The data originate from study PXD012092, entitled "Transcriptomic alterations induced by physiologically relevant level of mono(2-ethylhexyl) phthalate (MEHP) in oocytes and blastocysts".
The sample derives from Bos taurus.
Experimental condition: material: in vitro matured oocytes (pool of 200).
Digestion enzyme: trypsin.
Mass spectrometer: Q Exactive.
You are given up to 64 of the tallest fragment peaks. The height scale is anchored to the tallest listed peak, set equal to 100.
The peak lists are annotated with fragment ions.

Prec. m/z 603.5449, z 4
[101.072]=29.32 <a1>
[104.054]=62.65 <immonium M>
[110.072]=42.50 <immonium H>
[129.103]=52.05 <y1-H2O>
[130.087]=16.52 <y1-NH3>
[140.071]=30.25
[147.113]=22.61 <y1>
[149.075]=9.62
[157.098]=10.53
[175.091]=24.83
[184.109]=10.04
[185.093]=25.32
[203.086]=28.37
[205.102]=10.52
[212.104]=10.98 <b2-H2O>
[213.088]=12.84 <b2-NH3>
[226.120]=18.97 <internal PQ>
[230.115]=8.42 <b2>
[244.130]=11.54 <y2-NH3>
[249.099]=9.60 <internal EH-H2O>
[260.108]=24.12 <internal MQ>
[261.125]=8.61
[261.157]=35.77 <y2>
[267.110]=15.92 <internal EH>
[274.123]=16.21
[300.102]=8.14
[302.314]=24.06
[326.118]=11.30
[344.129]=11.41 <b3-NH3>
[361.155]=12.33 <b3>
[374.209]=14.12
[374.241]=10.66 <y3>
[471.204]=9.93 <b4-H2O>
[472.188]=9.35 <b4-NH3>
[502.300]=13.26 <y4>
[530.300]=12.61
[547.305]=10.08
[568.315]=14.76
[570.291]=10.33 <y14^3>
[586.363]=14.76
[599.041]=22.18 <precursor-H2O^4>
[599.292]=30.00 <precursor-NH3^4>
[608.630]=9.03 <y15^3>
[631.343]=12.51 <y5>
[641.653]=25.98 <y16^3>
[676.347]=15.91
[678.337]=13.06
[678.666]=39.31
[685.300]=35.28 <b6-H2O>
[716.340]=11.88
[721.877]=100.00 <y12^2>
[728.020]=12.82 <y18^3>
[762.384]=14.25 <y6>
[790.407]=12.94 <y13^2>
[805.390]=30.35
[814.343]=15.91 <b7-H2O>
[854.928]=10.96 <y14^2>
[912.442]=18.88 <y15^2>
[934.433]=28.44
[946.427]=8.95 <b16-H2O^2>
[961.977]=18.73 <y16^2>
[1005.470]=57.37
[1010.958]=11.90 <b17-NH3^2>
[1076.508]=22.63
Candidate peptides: {"QTMQVDEHPRPQTTMEQLNK": 0.99}
Mods: none
Calculated monoisotopic mass: 2410.1369 Da
Precursor error: +5.6 ppm
Share of listed intensity explained: 62%
Backbone bonds with an ion: 13 of 19
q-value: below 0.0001
Taxon: Bos taurus
Order not fixed by the main ion series: Q1-T2, P9-T14